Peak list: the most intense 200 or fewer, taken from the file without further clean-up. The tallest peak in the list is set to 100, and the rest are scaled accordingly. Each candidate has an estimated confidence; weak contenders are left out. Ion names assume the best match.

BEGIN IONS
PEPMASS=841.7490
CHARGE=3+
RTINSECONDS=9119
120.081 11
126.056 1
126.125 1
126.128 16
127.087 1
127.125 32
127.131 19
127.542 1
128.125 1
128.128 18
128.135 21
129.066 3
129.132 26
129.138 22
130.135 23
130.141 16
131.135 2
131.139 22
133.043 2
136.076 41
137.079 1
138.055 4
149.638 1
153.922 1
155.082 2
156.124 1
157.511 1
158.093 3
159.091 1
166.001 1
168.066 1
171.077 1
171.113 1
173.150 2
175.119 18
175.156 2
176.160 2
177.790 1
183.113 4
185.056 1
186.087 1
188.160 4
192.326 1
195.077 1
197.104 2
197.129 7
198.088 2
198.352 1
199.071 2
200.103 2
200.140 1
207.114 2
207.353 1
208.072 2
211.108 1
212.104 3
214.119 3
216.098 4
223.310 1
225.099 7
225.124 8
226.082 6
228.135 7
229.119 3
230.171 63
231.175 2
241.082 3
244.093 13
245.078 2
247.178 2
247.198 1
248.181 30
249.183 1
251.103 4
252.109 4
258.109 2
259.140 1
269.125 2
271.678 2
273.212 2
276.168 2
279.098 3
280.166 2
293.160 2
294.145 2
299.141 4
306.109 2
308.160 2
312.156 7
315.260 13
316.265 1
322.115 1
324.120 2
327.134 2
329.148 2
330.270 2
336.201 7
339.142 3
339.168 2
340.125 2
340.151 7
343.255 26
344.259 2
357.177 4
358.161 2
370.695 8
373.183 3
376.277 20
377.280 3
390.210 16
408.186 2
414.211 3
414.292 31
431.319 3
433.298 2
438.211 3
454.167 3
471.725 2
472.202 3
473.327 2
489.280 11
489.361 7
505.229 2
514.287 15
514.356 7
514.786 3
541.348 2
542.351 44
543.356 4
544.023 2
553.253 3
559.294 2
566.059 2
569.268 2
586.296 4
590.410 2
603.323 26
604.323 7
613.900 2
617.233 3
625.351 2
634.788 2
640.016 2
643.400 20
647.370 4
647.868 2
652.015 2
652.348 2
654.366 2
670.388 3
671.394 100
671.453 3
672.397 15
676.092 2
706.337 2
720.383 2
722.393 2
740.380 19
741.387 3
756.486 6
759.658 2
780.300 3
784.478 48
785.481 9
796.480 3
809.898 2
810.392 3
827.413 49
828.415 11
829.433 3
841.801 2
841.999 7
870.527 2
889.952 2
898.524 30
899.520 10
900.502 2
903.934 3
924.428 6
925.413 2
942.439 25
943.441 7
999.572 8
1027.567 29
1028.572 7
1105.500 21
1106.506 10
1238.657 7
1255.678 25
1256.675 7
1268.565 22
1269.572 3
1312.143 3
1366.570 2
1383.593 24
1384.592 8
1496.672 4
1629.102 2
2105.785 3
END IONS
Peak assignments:
m/z 671.39: b4
m/z 230.17: intact tag
m/z 827.41: y7
m/z 784.48: b5
m/z 542.35: b3
m/z 136.08: immonium Y
m/z 127.13: tag reporter
m/z 414.29: b2
m/z 898.52: b6
m/z 1027.57: b7
m/z 603.32: y5
m/z 343.26: b1
m/z 129.13: tag reporter
m/z 942.44: y8
m/z 1255.68: b9
m/z 1383.59: y11
m/z 130.14: tag reporter
m/z 131.14: tag reporter
m/z 129.14: tag reporter
m/z 1268.57: y10
m/z 1105.50: y9
m/z 128.14: tag reporter
m/z 643.40: a4
m/z 740.38: y6
m/z 127.13: tag reporter
m/z 175.12: y1
m/z 128.13: tag reporter
m/z 390.21: y3
m/z 130.14: tag reporter
m/z 126.13: tag reporter
m/z 672.40: b4+i
m/z 244.09: int(NE)
m/z 315.26: a1
m/z 489.28: y4
m/z 828.42: y7+i
m/z 899.52: b6+i
m/z 1106.51: y9+i
m/z 785.48: b5+i
m/z 999.57: a7
m/z 1384.59: y11+i
m/z 370.70: y6²⁺
m/z 514.36: a3
m/z 604.32: y5+i
m/z 340.15: int(ELD-H2O)
m/z 1238.66: b9-NH3
m/z 943.44: y8+i
m/z 225.10: int(SH)
m/z 1028.57: b7+i
m/z 228.14: int(LN)
m/z 1256.68: b9+i
m/z 924.43: y8-H2O
m/z 756.49: a5
m/z 226.08: int(NE-H2O)
m/z 299.14: int(YY-CO)
m/z 216.10: int(NT)
m/z 252.11: int(HN)
m/z 251.10: int(DY-CO)
m/z 1496.67: y12
m/z 357.18: int(ELN)
m/z 586.30: y5-NH3
m/z 543.36: b3+i
m/z 454.17: int(DSHN)
m/z 229.12: int(LD)
m/z 553.25: y9²⁺
m/z 279.10: int(DY)
m/z 741.39: y6+i
m/z 414.21: y7²⁺
m/z 158.09: y1-NH3
m/z 1269.57: y10+i
m/z 438.21: int(SHNV)
m/z 373.18: y3-NH3
m/z 214.12: int(NV)
m/z 339.14: int(SHN)
m/z 472.20: int(NELD)
m/z 810.39: y7-NH3
m/z 471.73: y8²⁺
m/z 1366.57: y11-NH3
m/z 925.41: y8-NH3
m/z 654.37: b4-NH3
m/z 870.53: a6
m/z 276.17: y2
m/z 258.11: int(QE)
m/z 329.15: int(AQE)
m/z 634.79: y10²⁺
m/z 200.10: int(AQ)
m/z 293.16: y5-H2O²⁺
m/z 197.10: int(SH-CO)
m/z 339.17: int(ELN-H2O)
m/z 231.18: intact tag+i
m/z 344.26: b1+i
m/z 358.16: int(ELD)
m/z 198.09: int(NT-H2O)
m/z 340.13: int(DSH)
m/z 131.14: tag reporter
m/z 327.13: int(YY)
m/z 316.27: a1+i
m/z 137.08: immonium Y+i
m/z 200.14: int(LN-CO)
m/z 322.12: int(DSH-H2O)
m/z 259.14: y2-NH3
m/z 128.13: tag reporter
m/z 126.13: tag reporter
Candidate: [TMT6plex]-IAQELNELDYYDSHNVNTR - firm, 99%
Elemental formula: C106[13C]4H168N29[15N]O38
Theoretical neutral mass: 2522.2240 Da
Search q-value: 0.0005
Protein match: Alpha-actinin-4 (ACTN4, O43707)
Location: 476-494
Organism: Homo sapiens

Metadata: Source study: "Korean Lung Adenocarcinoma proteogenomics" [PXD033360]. The sample is from Homo sapiens. Sample conditions: material: lung tissue; clinical group: never-smoker lung adenocarcinoma without EGFR or ALK alteration; extract: tryptic peptides, high-pH reversed-phase fraction, global proteome; fraction: 20. The proteins had been digested by trypsin. Peptides were fragmented with HCD and the spectra were recorded on Q Exactive.